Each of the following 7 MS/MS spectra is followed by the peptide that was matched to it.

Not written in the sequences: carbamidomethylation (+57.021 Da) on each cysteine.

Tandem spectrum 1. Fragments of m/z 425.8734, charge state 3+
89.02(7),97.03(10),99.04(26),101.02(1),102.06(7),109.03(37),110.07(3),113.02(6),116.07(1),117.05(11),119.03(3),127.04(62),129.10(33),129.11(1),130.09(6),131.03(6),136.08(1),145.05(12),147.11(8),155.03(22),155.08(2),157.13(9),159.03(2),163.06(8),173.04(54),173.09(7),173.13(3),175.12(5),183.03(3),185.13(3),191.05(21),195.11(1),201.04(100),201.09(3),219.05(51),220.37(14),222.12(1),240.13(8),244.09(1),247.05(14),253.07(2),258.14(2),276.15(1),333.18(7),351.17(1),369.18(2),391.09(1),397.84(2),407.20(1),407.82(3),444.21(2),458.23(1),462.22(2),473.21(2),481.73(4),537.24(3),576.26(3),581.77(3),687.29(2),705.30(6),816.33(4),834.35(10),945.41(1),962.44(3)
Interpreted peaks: 102.06 immonium E, 129.10 y1-H2O, 130.09 y1-NH3, 147.11 y1, 157.13 a2, 185.13 b2, 258.14 y2-H2O, 276.15 y2, 333.18 y3, 444.21 y4-H2O, 462.22 y4, 473.21 y8-NH3++, 481.73 y8++, 537.24 y9-H2O++, 576.26 y5, 581.77 y10++, 687.29 y6-H2O, 705.30 y6, 816.33 y7-H2O, 834.35 y7, 945.41 y8-NH3, 962.44 y8
Candidates: {"LAEKEENEGEK": "90%"}
Error: -0.5 ppm

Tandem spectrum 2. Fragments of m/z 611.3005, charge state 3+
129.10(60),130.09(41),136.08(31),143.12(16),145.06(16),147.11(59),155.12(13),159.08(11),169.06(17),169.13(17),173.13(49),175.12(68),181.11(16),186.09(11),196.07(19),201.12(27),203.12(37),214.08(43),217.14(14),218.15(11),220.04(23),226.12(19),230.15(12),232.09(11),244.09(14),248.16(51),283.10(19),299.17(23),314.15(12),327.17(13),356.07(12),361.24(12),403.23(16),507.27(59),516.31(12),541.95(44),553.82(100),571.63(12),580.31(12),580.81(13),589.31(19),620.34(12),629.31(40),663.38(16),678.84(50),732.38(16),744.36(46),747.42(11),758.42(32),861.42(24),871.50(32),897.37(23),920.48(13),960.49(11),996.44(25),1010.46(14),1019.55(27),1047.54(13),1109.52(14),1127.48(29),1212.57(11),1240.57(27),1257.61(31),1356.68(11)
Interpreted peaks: 129.10 y1-H2O, 130.09 y1-NH3, 136.08 immonium Y, 145.06 b2, 147.11 y1, 214.08 b3-H2O, 230.15 y2-H2O, 232.09 b3, 248.16 y2, 327.17 b4-H2O, 361.24 y3, 629.31 y10++, 678.84 y11++, 744.36 y12++, 1240.57 y10-NH3, 1257.61 y10, 1356.68 y11
Candidates: {"GSSLMVGYFRDEELTK": "99%"}
Error: -1.4 ppm

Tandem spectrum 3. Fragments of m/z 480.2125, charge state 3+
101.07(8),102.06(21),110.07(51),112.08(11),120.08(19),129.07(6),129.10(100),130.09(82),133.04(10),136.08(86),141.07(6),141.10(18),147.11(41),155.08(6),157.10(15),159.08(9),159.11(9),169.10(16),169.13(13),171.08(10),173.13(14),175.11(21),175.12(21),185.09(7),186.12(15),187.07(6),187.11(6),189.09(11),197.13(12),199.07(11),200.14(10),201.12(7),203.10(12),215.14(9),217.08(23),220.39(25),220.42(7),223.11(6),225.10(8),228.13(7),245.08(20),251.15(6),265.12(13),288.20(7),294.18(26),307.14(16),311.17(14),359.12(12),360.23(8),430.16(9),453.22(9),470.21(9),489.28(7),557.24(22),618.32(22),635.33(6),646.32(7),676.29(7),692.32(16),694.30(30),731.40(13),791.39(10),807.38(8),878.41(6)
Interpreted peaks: 102.06 immonium E, 110.07 immonium H, 129.10 y1-H2O, 130.09 y1-NH3, 133.04 immonium C(cam), 136.08 immonium Y, 147.11 y1, 175.11 a2, 185.09 b2-H2O, 203.10 b2, 307.14 y2, 359.12 internal DEN, 430.16 internal DENA, 470.21 y3, 557.24 y4, 676.29 y5-H2O, 694.30 y5, 807.38 y6, 878.41 y7
Candidates: {"TTDENAIHSYCK": "99%"}
Error: -2.6 ppm

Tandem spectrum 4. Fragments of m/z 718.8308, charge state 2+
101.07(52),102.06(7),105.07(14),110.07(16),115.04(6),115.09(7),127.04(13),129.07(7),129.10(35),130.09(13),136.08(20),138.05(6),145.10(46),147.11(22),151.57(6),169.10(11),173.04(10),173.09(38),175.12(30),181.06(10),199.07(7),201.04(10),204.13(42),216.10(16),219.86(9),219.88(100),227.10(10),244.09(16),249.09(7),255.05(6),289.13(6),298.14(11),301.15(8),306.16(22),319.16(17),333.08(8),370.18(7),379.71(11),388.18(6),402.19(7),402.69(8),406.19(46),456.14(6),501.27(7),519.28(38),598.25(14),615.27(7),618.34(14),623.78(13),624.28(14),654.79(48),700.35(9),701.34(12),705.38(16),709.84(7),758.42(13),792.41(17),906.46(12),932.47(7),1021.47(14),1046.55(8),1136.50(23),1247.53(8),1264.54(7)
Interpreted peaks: 101.07 immonium Q, 129.10 y1-H2O, 130.09 y1-NH3, 145.10 a2, 147.11 y1, 173.09 b2, 204.13 y2, 301.15 b3, 319.16 y3, 388.18 y4-H2O, 406.19 y4, 501.27 y5-H2O, 519.28 y5, 618.34 y6, 623.78 y12-H2O++, 624.28 y12-NH3++, 705.38 y7, 792.41 y8, 1021.47 y10, 1136.50 y11, 1247.53 y12-NH3
Candidates: {"TAQDDNSSVLSDGK": "99%"}
Error: +3.0 ppm

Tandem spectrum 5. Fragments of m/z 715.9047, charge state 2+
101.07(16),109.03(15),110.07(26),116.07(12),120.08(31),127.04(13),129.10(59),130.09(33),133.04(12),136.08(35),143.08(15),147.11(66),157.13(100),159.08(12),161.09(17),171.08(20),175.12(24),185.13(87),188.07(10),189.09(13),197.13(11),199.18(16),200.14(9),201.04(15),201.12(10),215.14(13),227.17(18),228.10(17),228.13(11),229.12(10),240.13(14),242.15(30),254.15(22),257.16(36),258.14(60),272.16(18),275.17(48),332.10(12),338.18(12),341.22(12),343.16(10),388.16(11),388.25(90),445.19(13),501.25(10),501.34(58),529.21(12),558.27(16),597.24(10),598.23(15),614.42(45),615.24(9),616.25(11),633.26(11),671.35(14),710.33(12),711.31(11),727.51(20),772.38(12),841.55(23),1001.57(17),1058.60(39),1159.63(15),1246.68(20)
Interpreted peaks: 101.07 immonium Q, 129.10 y1-H2O, 130.09 y1-NH3, 133.04 immonium C(cam), 147.11 y1, 157.13 a2, 159.08 internal AS, 161.09 internal ST-CO, 171.08 internal ST-H2O, 185.13 b2, 189.09 internal ST, 199.18 internal LL-CO, 200.14 internal NL-CO, 227.17 internal LL, 228.13 internal NL, 242.15 internal IQ, 254.15 b3-H2O, 257.16 y2-H2O, 258.14 y2-NH3, 272.16 b3, 275.17 y2, 332.10 internal GCN, 341.22 internal NLL, 388.16 internal CNL, 388.25 y3, 445.19 internal GCNL, 501.25 internal CNLL, 501.34 y4, 614.42 y5, 727.51 y6, 841.55 y7, 1001.57 y8, 1058.60 y9, 1246.68 y11
Candidates: {"IASTGCNLLIIQK": "99%"}
Error: -1.0 ppm

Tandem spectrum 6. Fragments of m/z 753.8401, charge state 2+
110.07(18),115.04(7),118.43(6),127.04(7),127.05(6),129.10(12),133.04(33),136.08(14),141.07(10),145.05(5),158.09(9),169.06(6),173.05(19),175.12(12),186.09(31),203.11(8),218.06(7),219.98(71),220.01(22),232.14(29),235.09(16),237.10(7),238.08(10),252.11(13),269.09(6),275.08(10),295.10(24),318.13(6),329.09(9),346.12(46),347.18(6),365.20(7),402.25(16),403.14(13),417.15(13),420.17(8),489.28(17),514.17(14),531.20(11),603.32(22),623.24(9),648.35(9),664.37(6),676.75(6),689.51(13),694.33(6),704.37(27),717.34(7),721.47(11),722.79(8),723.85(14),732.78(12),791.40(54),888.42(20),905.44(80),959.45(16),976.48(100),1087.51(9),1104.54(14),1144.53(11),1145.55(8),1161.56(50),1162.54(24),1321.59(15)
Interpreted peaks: 133.04 immonium C(cam), 158.09 a2, 169.06 b2-NH3, 175.12 y1, 186.09 b2, 218.06 internal CG, 232.14 y2, 275.08 internal NC, 318.13 a3, 329.09 b3-NH3, 346.12 b3, 402.25 y4, 403.14 b4, 417.15 internal CGQA, 489.28 y5, 514.17 b5-NH3, 531.20 b5, 603.32 y6, 704.37 y7, 791.40 y8, 888.42 y9-NH3, 905.44 y9, 959.45 y10-NH3, 976.48 y10, 1087.51 y11-NH3, 1104.54 y11, 1144.53 y12-NH3, 1161.56 y12, 1321.59 y13
Candidates: {"ANCGQANSTNSGLGR": "99%"}
Error: +1.0 ppm

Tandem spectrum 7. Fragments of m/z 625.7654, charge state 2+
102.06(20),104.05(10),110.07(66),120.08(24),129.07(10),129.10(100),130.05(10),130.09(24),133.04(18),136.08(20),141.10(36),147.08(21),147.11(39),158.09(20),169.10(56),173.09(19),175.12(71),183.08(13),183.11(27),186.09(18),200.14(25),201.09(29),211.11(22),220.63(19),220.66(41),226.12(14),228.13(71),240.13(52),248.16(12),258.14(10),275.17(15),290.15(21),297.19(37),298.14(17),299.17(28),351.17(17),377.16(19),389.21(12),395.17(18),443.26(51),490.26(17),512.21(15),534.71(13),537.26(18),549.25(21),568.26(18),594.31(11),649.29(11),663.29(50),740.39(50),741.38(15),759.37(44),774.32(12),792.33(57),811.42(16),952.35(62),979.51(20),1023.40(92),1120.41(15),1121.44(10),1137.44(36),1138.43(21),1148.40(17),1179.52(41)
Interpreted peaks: 102.06 immonium E, 133.04 immonium C(cam), 158.09 y1-NH3, 175.12 y1, 200.14 a2, 211.11 b2-NH3, 228.13 b2, 290.15 y2, 299.17 b3, 389.21 y3, 549.25 y4, 663.29 y5, 774.32 y6-H2O, 792.33 y6, 952.35 y7, 1023.40 y8, 1120.41 y9-NH3, 1137.44 y9
Candidates: {"INACENCVDR": "99%"}
Error: -1.4 ppm

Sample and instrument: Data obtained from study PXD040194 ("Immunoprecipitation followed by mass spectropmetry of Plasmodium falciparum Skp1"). Taxonomy: Plasmodium falciparum 3D7. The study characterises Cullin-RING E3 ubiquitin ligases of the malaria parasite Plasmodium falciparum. Proteins were cut into peptides with trypsin. Note that the data were acquired on Q Exactive HF with HCD fragmentation.